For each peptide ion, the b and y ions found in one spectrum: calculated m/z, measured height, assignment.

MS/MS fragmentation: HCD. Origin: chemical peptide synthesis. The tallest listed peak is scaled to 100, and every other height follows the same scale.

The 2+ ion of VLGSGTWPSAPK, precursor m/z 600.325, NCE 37
147.1128/6 = y1
213.1598/31 = b2
244.1656/49 = y2
270.1812/7 = b3
315.2027/12 = y3
402.2347/6 = y4
499.2875/100 = y5
685.3668/17 = y6
786.4145/5 = y7
843.4359/10 = y8
930.4680/9 = y9
987.4894/47 = y10
1100.5735/5 = y11

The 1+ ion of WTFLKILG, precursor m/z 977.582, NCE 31
288.1343/30 = b2
430.3024/27 = y4
435.2027/66 = b3
543.3865/7 = y5
548.2867/38 = b4
676.3817/20 = b5
690.4549/6 = y6
789.4658/100 = b6
902.5499/38 = b7

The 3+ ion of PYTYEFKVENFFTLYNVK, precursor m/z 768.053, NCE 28
147.1128/15 = y1
246.1812/9 = y2
261.1234/52 = b2
360.2242/15 = y3
362.1711/27 = b3
523.2875/21 = y4
579.2793/12 = b9^2+
636.3715/15 = y5
654.2770/12 = b5
709.8350/6 = b11^2+
737.4192/45 = y6
751.4061/12 = y12^2+
824.9403/24 = y13^2+
884.4876/45 = y7
889.4616/18 = y14^2+
929.4404/6 = b7
970.9933/33 = y15^2+
971.9667/15 = b15^2+
1021.5171/100 = y16^2+
1031.5560/15 = y8
1103.0488/39 = y17^2+
1145.5990/18 = y9
1157.5514/6 = b9
1274.6416/24 = y10
1373.7100/12 = y11